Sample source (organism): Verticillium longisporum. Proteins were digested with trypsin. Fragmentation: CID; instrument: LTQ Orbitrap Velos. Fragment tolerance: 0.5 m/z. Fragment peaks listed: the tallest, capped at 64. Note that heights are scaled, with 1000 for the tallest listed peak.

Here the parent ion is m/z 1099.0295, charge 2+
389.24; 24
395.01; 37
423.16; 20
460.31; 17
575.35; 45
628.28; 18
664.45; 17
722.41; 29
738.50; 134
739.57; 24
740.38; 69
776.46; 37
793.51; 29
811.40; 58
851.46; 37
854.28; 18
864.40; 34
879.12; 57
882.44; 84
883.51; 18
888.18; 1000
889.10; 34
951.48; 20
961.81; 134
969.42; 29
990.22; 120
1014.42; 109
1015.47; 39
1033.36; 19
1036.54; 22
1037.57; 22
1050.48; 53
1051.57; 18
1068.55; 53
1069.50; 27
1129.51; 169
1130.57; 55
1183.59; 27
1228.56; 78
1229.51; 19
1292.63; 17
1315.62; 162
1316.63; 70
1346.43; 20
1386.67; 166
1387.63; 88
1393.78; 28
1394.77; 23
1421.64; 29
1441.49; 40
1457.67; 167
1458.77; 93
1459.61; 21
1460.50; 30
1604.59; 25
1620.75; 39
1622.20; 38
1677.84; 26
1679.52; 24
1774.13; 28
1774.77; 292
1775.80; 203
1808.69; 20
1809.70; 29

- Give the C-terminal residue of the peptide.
  Lysine, symbol K.

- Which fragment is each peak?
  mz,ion
389.24,y(3)
423.16,b(4)
575.35,y(5)
722.41,b(7)-H2O
738.50,y(6)
739.57,y(6) 13C
740.38,b(7)
793.51,b(8)-H2O
811.40,b(8)
851.46,y(7)
864.40,b(9)-H2O
882.44,b(9)
883.51,b(9) 13C
888.18,y(16) 2+
951.48,b(10)-H2O
961.81,y(17) 2+
969.42,b(10)
990.22,y(18) 2+
1014.42,y(8)
1015.47,y(8) 13C
1050.48,b(11)-H2O
1051.57,b(11)-H2O 13C
1068.55,b(11)
1069.50,b(11) 13C
1129.51,y(9)
1130.57,y(9) 13C
1183.59,b(12)
1228.56,y(10)
1229.51,y(10) 13C
1315.62,y(11)
1316.63,y(11) 13C
1386.67,y(12)
1387.63,y(12) 13C
1457.67,y(13)
1458.77,y(13) 13C
1620.75,y(14)
1677.84,y(15)
1774.77,y(16)
1775.80,y(16) 13C
1808.69,b(17)

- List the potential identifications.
  AFGFPGYAASVDYIYGELEK
Chance of being right: 99%

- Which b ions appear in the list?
  b4, b7, b8, b9, b10, b11, b12 and b17.

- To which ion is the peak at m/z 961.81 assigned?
  You are looking at y(17) 2+ at m/z 961.81, which corresponds to the last 17 residues (FPGYAASVDYIYGELEK), charge 2+.